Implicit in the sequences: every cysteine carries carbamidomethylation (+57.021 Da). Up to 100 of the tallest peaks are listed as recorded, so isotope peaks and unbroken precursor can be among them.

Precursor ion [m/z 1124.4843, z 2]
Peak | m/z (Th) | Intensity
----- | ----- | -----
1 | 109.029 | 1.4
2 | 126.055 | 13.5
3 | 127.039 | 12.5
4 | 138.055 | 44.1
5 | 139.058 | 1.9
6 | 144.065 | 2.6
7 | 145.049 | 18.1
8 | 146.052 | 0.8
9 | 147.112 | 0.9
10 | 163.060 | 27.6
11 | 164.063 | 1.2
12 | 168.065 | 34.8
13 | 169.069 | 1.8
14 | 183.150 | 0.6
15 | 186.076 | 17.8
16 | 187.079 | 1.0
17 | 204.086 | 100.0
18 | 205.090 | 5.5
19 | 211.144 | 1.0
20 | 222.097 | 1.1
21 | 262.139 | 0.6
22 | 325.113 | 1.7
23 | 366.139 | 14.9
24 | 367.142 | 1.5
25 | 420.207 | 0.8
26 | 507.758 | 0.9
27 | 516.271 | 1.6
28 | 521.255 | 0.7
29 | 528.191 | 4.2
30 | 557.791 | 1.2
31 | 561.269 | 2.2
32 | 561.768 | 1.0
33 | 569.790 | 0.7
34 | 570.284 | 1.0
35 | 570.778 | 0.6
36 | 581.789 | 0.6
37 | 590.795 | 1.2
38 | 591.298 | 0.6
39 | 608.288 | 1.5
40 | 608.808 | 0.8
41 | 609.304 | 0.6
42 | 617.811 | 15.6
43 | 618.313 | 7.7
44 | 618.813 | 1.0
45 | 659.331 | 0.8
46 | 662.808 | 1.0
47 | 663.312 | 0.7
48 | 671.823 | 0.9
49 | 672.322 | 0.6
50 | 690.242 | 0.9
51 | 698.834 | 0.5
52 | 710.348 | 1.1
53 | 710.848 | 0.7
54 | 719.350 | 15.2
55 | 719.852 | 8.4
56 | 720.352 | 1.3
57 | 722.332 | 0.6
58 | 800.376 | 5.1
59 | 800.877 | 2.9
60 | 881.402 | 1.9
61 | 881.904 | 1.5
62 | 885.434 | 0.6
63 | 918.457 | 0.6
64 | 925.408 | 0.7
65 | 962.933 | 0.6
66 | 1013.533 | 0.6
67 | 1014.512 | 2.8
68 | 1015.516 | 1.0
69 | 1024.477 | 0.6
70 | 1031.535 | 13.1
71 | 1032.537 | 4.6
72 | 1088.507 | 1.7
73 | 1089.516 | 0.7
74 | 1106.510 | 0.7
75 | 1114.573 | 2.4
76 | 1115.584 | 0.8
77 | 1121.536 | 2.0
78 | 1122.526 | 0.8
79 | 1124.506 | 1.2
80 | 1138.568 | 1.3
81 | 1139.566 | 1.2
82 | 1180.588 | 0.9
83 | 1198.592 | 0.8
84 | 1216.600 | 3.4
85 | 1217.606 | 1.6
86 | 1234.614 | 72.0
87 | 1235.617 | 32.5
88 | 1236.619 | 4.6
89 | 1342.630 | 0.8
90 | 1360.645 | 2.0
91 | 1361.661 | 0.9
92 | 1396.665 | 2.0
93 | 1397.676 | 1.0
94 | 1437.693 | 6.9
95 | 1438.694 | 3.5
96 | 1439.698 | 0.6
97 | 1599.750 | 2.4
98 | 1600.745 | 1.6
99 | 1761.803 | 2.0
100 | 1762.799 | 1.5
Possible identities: unknown
Observed mass: 2246.954 Da

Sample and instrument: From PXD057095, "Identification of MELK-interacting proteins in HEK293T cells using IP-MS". Sample organism: Homo sapiens. Sample details: strain: HEK293T; material: cell lysate; extract: anti-FLAG immunoprecipitate, 3×FLAG peptide eluate; time: 48 h after transfection. The peptides result from digestion with trypsin. For these measurements the instrument was Q Exactive HF and fragmentation was done by HCD.